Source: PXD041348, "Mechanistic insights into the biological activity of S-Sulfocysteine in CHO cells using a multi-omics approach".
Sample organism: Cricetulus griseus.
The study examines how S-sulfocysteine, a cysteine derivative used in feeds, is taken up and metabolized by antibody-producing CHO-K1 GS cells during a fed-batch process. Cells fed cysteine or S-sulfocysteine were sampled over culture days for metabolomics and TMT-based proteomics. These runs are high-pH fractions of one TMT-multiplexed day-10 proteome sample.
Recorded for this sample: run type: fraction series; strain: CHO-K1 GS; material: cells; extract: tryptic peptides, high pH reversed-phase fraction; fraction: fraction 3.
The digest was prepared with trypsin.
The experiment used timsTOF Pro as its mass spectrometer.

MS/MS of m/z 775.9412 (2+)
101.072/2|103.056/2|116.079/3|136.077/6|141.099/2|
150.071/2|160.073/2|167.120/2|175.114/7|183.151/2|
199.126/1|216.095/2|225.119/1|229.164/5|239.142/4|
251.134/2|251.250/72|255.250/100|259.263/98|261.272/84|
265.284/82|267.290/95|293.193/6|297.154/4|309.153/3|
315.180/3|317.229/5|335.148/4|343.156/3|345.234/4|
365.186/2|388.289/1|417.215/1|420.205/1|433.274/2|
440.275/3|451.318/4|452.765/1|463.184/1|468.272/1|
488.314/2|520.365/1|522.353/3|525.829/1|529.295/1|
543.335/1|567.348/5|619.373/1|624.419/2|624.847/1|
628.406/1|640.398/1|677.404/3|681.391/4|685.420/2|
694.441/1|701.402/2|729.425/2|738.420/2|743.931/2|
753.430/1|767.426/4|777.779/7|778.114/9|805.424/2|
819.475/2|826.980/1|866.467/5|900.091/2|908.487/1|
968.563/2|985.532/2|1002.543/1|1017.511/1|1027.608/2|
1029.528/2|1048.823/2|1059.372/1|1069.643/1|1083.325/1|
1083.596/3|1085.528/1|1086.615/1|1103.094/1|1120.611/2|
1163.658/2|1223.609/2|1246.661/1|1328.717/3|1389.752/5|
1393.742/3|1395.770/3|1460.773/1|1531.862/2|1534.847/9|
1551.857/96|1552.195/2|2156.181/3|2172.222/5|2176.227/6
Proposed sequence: [TMTpro]-YVNGQYAK[TMTpro] (0.90)
Mods: a TMTpro tag on the N-terminus and a TMTpro tag on K8
Calculated mass: 1549.8750 Da
Mass error: -4.6 ppm
Matched intensity: 5%
Bonds covered: 7 of 7
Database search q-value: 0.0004
Protein's organism: Cricetulus griseus
Measured neutral mass: 1549.868 Da
Stretches of unproven order: none
Peaks accounted for:
| m/z | ion |
|---|---|
| 451.318 | y1+ |
| 522.353 | y2+ |
| 685.420 | y3+ |
| 1083.596 | y7+ |
| 468.272 | b1+ |
| 567.348 | b2+ |
| 681.391 | b3+ |
| 738.420 | b4+ |
| 866.467 | b5+ |
| 1029.528 | b6+ |
| 440.275 | a1+ |
| 767.426 | precursor-NH3++ |
| 101.072 | immonium Q |
| 136.077 | immonium Y |